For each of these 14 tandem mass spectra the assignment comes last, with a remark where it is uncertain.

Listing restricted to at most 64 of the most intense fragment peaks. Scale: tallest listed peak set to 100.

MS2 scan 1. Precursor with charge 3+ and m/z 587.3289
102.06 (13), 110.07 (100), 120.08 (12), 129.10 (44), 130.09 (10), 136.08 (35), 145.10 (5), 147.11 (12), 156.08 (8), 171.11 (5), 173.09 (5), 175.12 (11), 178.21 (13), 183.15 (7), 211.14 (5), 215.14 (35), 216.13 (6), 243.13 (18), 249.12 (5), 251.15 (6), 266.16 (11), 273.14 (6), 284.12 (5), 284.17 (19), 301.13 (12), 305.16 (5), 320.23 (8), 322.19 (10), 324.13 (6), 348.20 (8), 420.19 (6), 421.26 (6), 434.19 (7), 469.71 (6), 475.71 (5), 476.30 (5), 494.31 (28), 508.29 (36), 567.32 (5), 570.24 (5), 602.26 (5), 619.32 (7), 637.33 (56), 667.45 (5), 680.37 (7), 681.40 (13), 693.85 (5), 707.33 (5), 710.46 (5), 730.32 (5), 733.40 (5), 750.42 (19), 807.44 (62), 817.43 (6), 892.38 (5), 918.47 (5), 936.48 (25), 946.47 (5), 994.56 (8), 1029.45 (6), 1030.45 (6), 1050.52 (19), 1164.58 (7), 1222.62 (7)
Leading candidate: [+42.0106]-SKKPLLNEGLESVFR picked at isotope +1
How sure: 95%
Modifications: acetylation on the N-terminus; Monoisotopic mass: 1757.9676 Da; Residues the ladder does not order: S1-L6
Annotation:
102.06 13 a1
110.07 100 n/a
120.08 12 imm(F)
129.10 44 n/a
130.09 10 n/a
136.08 35 n/a
145.10 5 n/a
147.11 12 n/a
156.08 8 n/a
171.11 5 n/a
173.09 5 n/a
175.12 11 y1
178.21 13 n/a
183.15 7 n/a
211.14 5 n/a
215.14 35 n/a
216.13 6 n/a
243.13 18 n/a
249.12 5 n/a
251.15 6 n/a
266.16 11 n/a
273.14 6 n/a
284.12 5 n/a
284.17 19 n/a
301.13 12 n/a
305.16 5 y2-NH3
320.23 8 n/a
322.19 10 y2
324.13 6 n/a
348.20 8 n/a
420.19 6 n/a
421.26 6 y3
434.19 7 n/a
469.71 6 n/a
475.71 5 n/a
476.30 5 n/a
494.31 28 n/a
508.29 36 y4
567.32 5 internal PLLNE
570.24 5 n/a
602.26 5 n/a
619.32 7 y5-H2O
637.33 56 y5
667.45 5 n/a
680.37 7 n/a
681.40 13 n/a
693.85 5 n/a
707.33 5 n/a
710.46 5 n/a
730.32 5 n/a
733.40 5 n/a
750.42 19 y6
807.44 62 y7
817.43 6 n/a
892.38 5 n/a
918.47 5 y8-H2O
936.48 25 y8
946.47 5 n/a
994.56 8 n/a
1029.45 6 n/a
1030.45 6 n/a
1050.52 19 y9
1164.58 7 n/a
1222.62 7 n/a

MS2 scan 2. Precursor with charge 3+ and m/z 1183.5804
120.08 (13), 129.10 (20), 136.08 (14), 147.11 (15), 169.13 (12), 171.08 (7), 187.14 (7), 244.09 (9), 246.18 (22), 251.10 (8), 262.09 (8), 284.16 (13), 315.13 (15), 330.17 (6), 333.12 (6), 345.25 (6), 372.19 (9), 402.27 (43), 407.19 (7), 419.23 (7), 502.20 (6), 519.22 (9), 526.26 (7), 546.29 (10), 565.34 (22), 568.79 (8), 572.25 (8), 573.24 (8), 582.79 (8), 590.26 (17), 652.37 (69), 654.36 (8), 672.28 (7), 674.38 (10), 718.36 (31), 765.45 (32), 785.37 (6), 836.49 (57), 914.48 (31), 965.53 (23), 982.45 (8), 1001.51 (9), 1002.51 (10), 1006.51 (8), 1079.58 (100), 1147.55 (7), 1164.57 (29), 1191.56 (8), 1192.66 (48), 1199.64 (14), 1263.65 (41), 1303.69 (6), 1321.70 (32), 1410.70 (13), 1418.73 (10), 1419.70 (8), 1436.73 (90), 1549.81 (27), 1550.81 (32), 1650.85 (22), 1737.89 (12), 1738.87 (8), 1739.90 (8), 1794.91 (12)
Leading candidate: unidentified

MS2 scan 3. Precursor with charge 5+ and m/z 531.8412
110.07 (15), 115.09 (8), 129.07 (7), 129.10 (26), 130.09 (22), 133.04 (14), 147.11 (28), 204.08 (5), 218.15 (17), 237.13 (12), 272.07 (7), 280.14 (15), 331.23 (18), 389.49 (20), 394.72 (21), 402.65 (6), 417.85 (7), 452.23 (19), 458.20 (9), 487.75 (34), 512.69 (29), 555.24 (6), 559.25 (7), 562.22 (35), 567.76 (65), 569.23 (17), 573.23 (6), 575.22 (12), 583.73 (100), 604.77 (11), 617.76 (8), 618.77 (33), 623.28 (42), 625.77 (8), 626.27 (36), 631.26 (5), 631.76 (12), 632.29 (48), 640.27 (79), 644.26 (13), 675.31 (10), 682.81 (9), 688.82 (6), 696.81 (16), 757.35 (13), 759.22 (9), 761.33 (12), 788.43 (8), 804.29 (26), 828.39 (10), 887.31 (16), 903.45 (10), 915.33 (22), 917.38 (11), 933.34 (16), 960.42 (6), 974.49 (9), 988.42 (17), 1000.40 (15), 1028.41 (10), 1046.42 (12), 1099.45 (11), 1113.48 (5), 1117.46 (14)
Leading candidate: not identified

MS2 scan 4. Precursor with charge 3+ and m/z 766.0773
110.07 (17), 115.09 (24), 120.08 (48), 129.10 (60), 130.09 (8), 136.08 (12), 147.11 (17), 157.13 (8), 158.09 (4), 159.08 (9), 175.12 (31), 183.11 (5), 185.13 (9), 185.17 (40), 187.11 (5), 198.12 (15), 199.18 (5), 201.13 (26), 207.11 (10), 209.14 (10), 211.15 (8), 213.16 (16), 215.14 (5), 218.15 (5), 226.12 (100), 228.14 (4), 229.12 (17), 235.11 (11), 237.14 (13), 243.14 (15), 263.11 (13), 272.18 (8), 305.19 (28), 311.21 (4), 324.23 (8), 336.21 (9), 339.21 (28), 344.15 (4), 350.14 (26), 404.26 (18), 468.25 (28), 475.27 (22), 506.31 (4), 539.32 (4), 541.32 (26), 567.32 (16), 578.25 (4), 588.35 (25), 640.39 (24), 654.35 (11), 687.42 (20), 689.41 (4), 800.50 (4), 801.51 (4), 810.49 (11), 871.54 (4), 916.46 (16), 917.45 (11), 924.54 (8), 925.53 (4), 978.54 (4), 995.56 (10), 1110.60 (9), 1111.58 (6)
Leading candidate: unknown

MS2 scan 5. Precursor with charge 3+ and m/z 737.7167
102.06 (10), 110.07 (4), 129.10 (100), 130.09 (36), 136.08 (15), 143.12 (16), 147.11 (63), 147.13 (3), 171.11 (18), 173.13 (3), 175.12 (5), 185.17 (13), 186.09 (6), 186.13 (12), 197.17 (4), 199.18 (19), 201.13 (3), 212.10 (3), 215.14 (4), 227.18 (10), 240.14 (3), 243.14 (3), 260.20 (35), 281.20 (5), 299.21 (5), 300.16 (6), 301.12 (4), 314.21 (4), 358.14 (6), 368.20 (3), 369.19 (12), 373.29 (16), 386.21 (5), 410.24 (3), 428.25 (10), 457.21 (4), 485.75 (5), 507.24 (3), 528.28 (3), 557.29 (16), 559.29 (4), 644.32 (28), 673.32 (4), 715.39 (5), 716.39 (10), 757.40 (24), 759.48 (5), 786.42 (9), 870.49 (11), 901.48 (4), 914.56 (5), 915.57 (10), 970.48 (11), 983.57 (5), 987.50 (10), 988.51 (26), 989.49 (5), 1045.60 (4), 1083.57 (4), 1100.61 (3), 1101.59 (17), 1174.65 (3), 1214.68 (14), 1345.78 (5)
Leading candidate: no confident match

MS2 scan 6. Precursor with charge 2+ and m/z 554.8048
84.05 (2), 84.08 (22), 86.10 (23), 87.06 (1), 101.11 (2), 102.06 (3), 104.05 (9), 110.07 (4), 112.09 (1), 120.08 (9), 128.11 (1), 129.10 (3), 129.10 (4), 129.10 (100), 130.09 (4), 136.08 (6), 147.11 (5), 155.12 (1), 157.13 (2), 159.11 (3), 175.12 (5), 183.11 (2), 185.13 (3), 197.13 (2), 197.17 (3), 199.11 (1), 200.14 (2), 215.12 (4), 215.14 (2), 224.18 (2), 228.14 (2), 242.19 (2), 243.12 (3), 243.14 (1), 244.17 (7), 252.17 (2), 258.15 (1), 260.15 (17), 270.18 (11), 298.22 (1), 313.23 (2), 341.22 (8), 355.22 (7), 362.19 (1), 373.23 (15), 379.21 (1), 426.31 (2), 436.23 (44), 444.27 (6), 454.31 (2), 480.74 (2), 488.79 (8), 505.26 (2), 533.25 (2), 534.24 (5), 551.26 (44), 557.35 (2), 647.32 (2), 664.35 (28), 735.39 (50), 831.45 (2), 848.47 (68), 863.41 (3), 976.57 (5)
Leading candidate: MKLAIN[+0.9840]GFGR picked at isotope +1
How sure: 99%
Modifications: deamidation on N6; Monoisotopic mass: 1106.5907 Da; Residues the ladder does not order: F8-G9
Annotation:
84.05 2 n/a
84.08 22 imm(K-NH3)
86.10 23 imm(L/I)
87.06 1 n/a
101.11 2 imm(K)
102.06 3 n/a
104.05 9 imm(M)
110.07 4 n/a
112.09 1 imm(R-NH3)
120.08 9 imm(F)
128.11 1 n/a
129.10 3 n/a
129.10 4 n/a
129.10 100 n/a
130.09 4 n/a
136.08 6 n/a
147.11 5 n/a
155.12 1 n/a
157.13 2 internal LA-CO
159.11 3 n/a
175.12 5 y1
183.11 2 n/a
185.13 3 internal LA
197.13 2 n/a
197.17 3 n/a
199.11 1 n/a
200.14 2 n/a
215.12 4 n/a
215.14 2 n/a
224.18 2 n/a
228.14 2 n/a
242.19 2 internal KL
243.12 3 b2-NH3
243.14 1 n/a
244.17 7 n/a
252.17 2 n/a
258.15 1 n/a
260.15 17 b2
270.18 11 n/a
298.22 1 internal LAI
313.23 2 internal KLA
341.22 8 n/a
355.22 7 b3-H2O
362.19 1 y3-NH3
373.23 15 b3
379.21 1 y3
426.31 2 internal KLAI
436.23 44 y4
444.27 6 b4
454.31 2 n/a
480.74 2 n/a
488.79 8 y9²⁺
505.26 2 n/a
533.25 2 n/a
534.24 5 y5-NH3
551.26 44 y5
557.35 2 b5
647.32 2 y6-NH3
664.35 28 y6
735.39 50 y7
831.45 2 y8-NH3
848.47 68 y8
863.41 3 n/a
976.57 5 y9

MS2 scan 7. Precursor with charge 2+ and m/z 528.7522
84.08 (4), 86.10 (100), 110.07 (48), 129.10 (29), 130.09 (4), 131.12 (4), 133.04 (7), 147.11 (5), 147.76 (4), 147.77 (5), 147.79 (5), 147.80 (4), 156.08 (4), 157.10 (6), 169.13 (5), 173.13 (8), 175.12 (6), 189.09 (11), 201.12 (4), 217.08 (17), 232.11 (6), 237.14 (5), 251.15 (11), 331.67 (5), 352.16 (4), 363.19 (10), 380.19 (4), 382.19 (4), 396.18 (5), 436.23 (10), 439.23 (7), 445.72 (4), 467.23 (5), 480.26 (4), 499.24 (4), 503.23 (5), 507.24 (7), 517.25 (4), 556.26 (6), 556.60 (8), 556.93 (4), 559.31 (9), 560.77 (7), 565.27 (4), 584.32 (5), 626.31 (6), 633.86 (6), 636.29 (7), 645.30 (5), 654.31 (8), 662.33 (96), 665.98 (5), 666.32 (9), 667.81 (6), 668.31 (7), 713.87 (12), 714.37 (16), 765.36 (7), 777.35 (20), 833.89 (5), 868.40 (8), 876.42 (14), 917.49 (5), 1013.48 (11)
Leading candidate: [+42.0106]-HVDPENFR picked at isotope +1
How sure: 99%
Modifications: acetylation on the N-terminus; Monoisotopic mass: 1054.4832 Da; Residues the ladder does not order: N6-F7
Annotation:
84.08 4 n/a
86.10 100 n/a
110.07 48 imm(H)
129.10 29 n/a
130.09 4 n/a
131.12 4 n/a
133.04 7 n/a
147.11 5 n/a
147.76 4 n/a
147.77 5 n/a
147.79 5 n/a
147.80 4 n/a
156.08 4 n/a
157.10 6 n/a
169.13 5 n/a
173.13 8 n/a
175.12 6 y1
189.09 11 n/a
201.12 4 n/a
217.08 17 n/a
232.11 6 n/a
237.14 5 n/a
251.15 11 a2
331.67 5 y5²⁺
352.16 4 n/a
363.19 10 n/a
380.19 4 n/a
382.19 4 n/a
396.18 5 n/a
436.23 10 y3
439.23 7 n/a
445.72 4 n/a
467.23 5 n/a
480.26 4 n/a
499.24 4 n/a
503.23 5 n/a
507.24 7 n/a
517.25 4 n/a
556.26 6 n/a
556.60 8 n/a
556.93 4 n/a
559.31 9 n/a
560.77 7 n/a
565.27 4 y4
584.32 5 n/a
626.31 6 n/a
633.86 6 n/a
636.29 7 n/a
645.30 5 y5-NH3
654.31 8 n/a
662.33 96 y5
665.98 5 n/a
666.32 9 n/a
667.81 6 n/a
668.31 7 n/a
713.87 12 n/a
714.37 16 n/a
765.36 7 n/a
777.35 20 y6
833.89 5 n/a
868.40 8 n/a
876.42 14 y7
917.49 5 n/a
1013.48 11 n/a

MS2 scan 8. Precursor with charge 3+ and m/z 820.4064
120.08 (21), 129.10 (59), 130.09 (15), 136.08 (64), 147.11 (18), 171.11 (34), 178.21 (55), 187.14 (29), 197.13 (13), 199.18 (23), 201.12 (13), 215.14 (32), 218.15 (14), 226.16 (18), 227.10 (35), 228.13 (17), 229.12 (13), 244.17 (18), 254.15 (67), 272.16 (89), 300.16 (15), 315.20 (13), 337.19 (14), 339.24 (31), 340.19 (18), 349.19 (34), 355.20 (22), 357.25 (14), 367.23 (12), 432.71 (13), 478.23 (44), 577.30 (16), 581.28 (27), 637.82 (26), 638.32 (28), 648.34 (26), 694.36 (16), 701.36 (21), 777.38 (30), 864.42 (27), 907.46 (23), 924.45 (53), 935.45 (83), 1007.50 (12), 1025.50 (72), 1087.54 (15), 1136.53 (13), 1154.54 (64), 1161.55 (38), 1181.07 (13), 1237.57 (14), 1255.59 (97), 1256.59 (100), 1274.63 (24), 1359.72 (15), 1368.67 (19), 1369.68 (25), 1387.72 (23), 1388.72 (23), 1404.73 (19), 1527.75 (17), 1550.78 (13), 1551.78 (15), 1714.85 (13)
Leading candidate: unidentified

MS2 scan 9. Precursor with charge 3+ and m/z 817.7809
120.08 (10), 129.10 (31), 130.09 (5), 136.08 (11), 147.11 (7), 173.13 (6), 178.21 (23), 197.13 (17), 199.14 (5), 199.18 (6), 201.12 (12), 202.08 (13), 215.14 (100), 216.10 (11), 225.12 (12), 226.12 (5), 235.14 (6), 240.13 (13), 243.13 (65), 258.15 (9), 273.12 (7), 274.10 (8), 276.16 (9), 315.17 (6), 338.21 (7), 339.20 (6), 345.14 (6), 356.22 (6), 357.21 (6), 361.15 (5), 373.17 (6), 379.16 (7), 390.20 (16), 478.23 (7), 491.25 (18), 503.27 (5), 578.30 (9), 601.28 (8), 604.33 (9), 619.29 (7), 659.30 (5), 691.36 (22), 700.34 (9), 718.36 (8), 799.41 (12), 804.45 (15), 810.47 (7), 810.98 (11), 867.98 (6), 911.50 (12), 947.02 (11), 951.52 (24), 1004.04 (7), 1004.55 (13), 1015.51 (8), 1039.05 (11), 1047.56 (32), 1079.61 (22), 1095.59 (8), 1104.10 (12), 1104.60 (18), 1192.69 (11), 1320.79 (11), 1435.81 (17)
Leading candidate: unknown

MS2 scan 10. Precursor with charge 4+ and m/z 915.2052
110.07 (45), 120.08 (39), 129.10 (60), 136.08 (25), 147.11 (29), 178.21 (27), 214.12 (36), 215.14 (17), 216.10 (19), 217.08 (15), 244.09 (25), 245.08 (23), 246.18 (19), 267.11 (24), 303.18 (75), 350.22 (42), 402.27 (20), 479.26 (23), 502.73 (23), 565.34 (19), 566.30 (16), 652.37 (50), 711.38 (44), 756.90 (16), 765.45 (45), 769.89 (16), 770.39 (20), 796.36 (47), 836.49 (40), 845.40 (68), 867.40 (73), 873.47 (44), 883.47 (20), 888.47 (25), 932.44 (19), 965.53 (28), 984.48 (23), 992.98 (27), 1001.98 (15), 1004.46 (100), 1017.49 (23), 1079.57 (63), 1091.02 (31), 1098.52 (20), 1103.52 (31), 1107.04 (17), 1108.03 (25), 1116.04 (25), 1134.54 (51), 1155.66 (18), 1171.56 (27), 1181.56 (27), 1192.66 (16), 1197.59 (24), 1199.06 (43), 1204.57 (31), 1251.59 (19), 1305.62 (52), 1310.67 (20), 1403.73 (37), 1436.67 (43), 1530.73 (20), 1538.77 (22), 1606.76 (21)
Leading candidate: no reliable match

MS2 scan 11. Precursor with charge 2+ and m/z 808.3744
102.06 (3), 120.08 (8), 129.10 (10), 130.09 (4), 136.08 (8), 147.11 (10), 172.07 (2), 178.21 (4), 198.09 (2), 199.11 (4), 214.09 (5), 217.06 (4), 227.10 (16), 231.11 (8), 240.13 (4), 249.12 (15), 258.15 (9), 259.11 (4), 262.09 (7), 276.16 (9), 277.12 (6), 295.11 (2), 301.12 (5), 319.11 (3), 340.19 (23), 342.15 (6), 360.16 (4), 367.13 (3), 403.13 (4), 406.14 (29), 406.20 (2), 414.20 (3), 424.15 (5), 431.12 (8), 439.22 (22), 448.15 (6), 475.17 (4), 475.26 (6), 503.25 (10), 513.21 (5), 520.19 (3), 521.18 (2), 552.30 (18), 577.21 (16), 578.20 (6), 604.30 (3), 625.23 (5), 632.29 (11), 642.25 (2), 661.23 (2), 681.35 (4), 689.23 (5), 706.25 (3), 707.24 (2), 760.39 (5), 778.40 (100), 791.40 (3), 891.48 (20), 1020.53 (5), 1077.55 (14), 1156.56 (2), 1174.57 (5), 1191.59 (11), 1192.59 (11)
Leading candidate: EFM[+15.9949]NGEIPELYEK picked at isotope +1
How sure: 99%
Modifications: oxidation on M3; Monoisotopic mass: 1613.7283 Da; Residues the ladder does not order: E1-F2
Annotation:
102.06 3 a1
120.08 8 imm(F)
129.10 10 y1-H2O
130.09 4 y1-NH3
136.08 8 imm(Y)
147.11 10 y1
172.07 2 internal NG
178.21 4 n/a
198.09 2 n/a
199.11 4 internal PE-CO
214.09 5 n/a
217.06 4 n/a
227.10 16 internal PE
231.11 8 n/a
240.13 4 n/a
249.12 15 a2
258.15 9 y2-H2O
259.11 4 b2-H2O
262.09 7 internal M[+15.9949]N
276.16 9 y2
277.12 6 b2
295.11 2 internal FM[+15.9949]
301.12 5 internal NGE
319.11 3 internal M[+15.9949]NG
340.19 23 internal EIP
342.15 6 n/a
360.16 4 b3-CH4SO
367.13 3 n/a
403.13 4 n/a
406.14 29 b3-H2O
406.20 2 internal ELY
414.20 3 internal NGEI
424.15 5 b3
431.12 8 n/a
439.22 22 y3
448.15 6 internal M[+15.9949]NGE
475.17 4 n/a
475.26 6 n/a
503.25 10 internal PELY
513.21 5 n/a
520.19 3 b4-H2O
521.18 2 b4-NH3
552.30 18 y4
577.21 16 b5-H2O
578.20 6 b5-H2O 13C
604.30 3 n/a
625.23 5 n/a
632.29 11 internal PELYE
642.25 2 n/a
661.23 2 n/a
681.35 4 y5
689.23 5 n/a
706.25 3 b6-H2O
707.24 2 b6-NH3
760.39 5 y6-H2O
778.40 100 y6
791.40 3 n/a
891.48 20 y7
1020.53 5 y8
1077.55 14 y9
1156.56 2 n/a
1174.57 5 y10-NH3
1191.59 11 y10
1192.59 11 y10 13C

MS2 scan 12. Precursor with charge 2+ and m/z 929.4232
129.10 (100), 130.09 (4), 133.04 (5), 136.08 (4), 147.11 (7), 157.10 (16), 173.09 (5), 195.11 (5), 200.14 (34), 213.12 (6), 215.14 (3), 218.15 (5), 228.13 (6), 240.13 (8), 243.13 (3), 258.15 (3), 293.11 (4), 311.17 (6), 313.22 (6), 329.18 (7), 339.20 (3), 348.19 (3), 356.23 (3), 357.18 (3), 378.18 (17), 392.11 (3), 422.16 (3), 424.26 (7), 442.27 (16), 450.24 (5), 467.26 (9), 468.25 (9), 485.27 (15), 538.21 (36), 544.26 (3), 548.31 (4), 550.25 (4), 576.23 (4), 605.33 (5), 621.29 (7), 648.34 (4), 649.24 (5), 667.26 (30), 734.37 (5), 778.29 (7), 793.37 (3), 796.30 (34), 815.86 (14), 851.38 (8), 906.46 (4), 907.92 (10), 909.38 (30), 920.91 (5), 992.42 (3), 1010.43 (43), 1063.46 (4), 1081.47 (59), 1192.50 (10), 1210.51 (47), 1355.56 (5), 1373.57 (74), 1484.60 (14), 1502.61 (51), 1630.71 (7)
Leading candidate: [+42.0106]-LAKEYEATLEEC[+57.0215]C[+57.0215]AK picked at isotope +1
How sure: 99%
Modifications: acetylation on the N-terminus, carbamidomethylation on C12 and carbamidomethylation on C13; Monoisotopic mass: 1855.8332 Da; Residues the ladder does not order: none
Annotation:
129.10 100 y1-H2O
130.09 4 y1-NH3
133.04 5 imm(C(cam))
136.08 4 imm(Y)
147.11 7 y1
157.10 16 n/a
173.09 5 internal AT
195.11 5 n/a
200.14 34 y2-H2O
213.12 6 n/a
215.14 3 internal TL
218.15 5 y2
228.13 6 n/a
240.13 8 internal KE-H2O
243.13 3 internal LE
258.15 3 internal KE
293.11 4 internal EY
311.17 6 internal AKE-H2O
313.22 6 n/a
329.18 7 internal AKE
339.20 3 n/a
348.19 3 n/a
356.23 3 n/a
357.18 3 n/a
378.18 17 y3
392.11 3 internal C[+57.0215]C[+57.0215]A
422.16 3 internal EYE
424.26 7 n/a
442.27 16 n/a
450.24 5 n/a
467.26 9 n/a
468.25 9 n/a
485.27 15 n/a
538.21 36 y4
544.26 3 n/a
548.31 4 n/a
550.25 4 internal KEYE
576.23 4 n/a
605.33 5 n/a
621.29 7 n/a
648.34 4 n/a
649.24 5 y5-H2O
667.26 30 y5
734.37 5 n/a
778.29 7 y6-H2O
793.37 3 n/a
796.30 34 y6
815.86 14 y13²⁺
851.38 8 y14²⁺
906.46 4 n/a
907.92 10 n/a
909.38 30 y7
920.91 5 n/a
992.42 3 y8-H2O
1010.43 43 y8
1063.46 4 y9-H2O
1081.47 59 y9
1192.50 10 y10-H2O
1210.51 47 y10
1355.56 5 y11-H2O
1373.57 74 y11
1484.60 14 y12-H2O
1502.61 51 y12
1630.71 7 y13

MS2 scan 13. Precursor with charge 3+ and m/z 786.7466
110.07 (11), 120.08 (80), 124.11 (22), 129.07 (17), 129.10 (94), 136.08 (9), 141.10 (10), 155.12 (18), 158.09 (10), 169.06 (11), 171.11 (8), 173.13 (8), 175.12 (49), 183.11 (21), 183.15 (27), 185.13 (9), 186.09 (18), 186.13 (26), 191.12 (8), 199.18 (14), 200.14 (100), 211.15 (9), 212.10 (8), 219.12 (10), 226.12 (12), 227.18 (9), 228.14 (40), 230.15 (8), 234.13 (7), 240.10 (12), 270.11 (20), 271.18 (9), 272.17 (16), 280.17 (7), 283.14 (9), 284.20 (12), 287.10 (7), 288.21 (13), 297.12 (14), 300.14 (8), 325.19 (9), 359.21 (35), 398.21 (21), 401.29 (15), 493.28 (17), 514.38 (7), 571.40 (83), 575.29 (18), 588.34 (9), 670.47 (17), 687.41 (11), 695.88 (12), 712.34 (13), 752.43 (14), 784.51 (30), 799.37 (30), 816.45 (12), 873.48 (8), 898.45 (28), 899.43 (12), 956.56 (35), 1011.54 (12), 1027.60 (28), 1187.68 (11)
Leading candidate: unidentified

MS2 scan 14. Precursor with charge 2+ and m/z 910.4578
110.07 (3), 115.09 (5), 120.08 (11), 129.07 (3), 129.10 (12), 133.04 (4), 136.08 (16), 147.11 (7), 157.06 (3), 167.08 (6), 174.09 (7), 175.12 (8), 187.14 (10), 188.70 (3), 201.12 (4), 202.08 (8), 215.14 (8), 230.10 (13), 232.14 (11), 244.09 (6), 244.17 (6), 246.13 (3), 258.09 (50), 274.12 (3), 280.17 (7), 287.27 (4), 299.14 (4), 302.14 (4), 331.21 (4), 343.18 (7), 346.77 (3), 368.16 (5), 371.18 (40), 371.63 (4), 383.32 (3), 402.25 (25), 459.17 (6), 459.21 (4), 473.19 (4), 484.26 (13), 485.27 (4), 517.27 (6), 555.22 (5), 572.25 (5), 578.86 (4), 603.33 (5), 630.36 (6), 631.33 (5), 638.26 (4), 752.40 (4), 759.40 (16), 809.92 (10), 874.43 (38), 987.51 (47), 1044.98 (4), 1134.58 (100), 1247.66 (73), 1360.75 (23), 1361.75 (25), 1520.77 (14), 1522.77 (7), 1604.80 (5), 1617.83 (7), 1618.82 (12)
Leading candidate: NSPC[+57.0215]IIFIDELDAVGR picked at isotope +1
How sure: 99%
Modifications: carbamidomethylation on C4; Monoisotopic mass: 1817.8982 Da; Residues the ladder does not order: N1-S2
Annotation:
110.07 3 n/a
115.09 5 n/a
120.08 11 imm(F)
129.07 3 n/a
129.10 12 n/a
133.04 4 imm(C(cam))
136.08 16 n/a
147.11 7 n/a
157.06 3 n/a
167.08 6 n/a
174.09 7 a2
175.12 8 y1
187.14 10 n/a
188.70 3 n/a
201.12 4 n/a
202.08 8 b2
215.14 8 n/a
230.10 13 internal PC[+57.0215]-CO
232.14 11 y2
244.09 6 n/a
244.17 6 n/a
246.13 3 internal C[+57.0215]I-CO
258.09 50 internal PC[+57.0215]
274.12 3 internal C[+57.0215]I
280.17 7 n/a
287.27 4 n/a
299.14 4 b3
302.14 4 n/a
331.21 4 y3
343.18 7 n/a
346.77 3 n/a
368.16 5 n/a
371.18 40 internal PC[+57.0215]I
371.63 4 n/a
383.32 3 n/a
402.25 25 y4
459.17 6 b4
459.21 4 n/a
473.19 4 internal DELD
484.26 13 internal PC[+57.0215]II
485.27 4 internal PC[+57.0215]II 13C
517.27 6 y5
555.22 5 b5-NH3
572.25 5 b5
578.86 4 n/a
603.33 5 n/a
630.36 6 y6
631.33 5 internal PC[+57.0215]IIF
638.26 4 n/a
752.40 4 n/a
759.40 16 y7
809.92 10 n/a
874.43 38 y8
987.51 47 y9
1044.98 4 n/a
1134.58 100 y10
1247.66 73 y11
1360.75 23 y12
1361.75 25 y12 13C
1520.77 14 y13
1522.77 7 n/a
1604.80 5 n/a
1617.83 7 y14
1618.82 12 y14 13C

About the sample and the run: Sample species: Borreliella burgdorferi.